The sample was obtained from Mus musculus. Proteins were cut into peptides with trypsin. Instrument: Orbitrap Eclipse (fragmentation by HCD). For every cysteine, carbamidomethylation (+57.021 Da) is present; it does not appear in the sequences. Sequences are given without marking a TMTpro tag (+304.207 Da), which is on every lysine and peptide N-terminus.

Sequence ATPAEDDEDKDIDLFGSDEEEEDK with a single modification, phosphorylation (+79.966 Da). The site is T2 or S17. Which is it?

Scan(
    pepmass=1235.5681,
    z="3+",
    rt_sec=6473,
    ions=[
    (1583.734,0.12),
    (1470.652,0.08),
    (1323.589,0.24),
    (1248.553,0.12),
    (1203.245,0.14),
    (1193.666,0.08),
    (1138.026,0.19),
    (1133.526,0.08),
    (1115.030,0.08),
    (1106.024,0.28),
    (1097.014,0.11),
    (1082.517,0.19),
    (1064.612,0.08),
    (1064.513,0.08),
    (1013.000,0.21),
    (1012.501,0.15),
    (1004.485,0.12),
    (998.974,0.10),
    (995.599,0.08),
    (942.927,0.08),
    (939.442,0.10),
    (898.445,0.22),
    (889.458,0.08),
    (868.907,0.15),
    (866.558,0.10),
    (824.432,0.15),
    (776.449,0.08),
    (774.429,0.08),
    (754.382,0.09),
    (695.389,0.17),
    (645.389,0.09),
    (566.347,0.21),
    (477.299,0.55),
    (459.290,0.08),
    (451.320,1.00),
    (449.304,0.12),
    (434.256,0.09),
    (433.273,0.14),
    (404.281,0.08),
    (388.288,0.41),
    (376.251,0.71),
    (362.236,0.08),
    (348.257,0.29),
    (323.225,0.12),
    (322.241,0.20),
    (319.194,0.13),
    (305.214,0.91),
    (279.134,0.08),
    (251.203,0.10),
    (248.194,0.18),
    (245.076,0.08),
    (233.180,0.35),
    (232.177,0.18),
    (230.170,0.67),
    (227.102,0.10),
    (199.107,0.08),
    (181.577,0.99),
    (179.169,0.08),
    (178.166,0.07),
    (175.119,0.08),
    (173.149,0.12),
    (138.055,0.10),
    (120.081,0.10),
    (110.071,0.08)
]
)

The modification sits at S17, so the peptide is ATPAEDDEDKDIDLFGS[+79.9663]DEEEEDK. The evidence from b2 at 477.299, b11 2+ at 898.445 and b13 2+ at 1012.501 fits S17 and not T2.

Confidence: 99%
Ion assignments:
451.32  y1
566.35  y2
695.39  y3
824.43  y4
1082.52  y6
376.25  b1
477.30  b2
645.39  b4
774.43  b5
889.46  b6
1004.49  b7
1133.53  b8
1248.55  b9
898.45  b11 2+
1012.50  b13 2+
1064.51  y6-H2O
1323.59  y9-H3PO4
1470.65  y10-H3PO4
1583.73  y11-H3PO4
459.29  b2-H2O
348.26  a1
449.30  a2
199.11  int. TP
245.08  int. ED
776.45  int. DKDI
120.08  imm F
305.21  intact tag
1013.00  b13 2+ isotope